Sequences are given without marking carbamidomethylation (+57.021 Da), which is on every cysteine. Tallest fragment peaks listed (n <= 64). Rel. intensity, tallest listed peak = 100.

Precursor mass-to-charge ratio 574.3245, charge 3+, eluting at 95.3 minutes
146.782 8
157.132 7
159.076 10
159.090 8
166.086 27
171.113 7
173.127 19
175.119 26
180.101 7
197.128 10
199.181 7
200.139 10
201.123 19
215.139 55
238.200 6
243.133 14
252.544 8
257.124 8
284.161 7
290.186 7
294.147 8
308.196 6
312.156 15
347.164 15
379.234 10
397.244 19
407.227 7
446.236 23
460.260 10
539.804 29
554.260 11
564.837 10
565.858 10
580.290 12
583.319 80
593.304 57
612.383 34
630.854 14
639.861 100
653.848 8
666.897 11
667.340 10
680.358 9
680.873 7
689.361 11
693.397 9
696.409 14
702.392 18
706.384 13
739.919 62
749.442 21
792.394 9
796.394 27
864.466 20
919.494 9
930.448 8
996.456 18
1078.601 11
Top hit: EISILSTIDHPNIIR
Reliability: firm, 99%
Other possibilities: none in contention
Elemental formula: C76H129N21O24
Theoretical neutral mass: 1719.9519 Da
Precursor mass error: -0.2 ppm
Share of listed intensity explained: 51%
Bonds covered: 9 of 14
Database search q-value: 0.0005
Measured neutral mass: 1719.952 Da
Stretches of unproven order: E1-I2, T7-I8, P11-I14
Assigned peaks: 173.127 IS-CO internal; 175.119 y1+; 201.123 IS internal; 215.139 a2+; 243.133 b2+; 312.156 b3-H2O+; 539.804 y9++; 583.319 y10++; 612.383 y5+; 630.854 y11-H2O++; 639.861 y11++; 696.409 y12++; 739.919 y13++; 749.442 y6+; 864.466 y7+; 1078.601 y9+

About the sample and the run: Sampled organism(s): Arabidopsis thaliana. Purified TPLATE complex crosslinked with DSSO in solution, reduced, alkylated, Trypsin/LysC digested; nanoLC on 50 cm μPAC C18 column, Orbitrap Fusion Lumos data-dependent acquisition with stepped HCD. Digest: trypsin.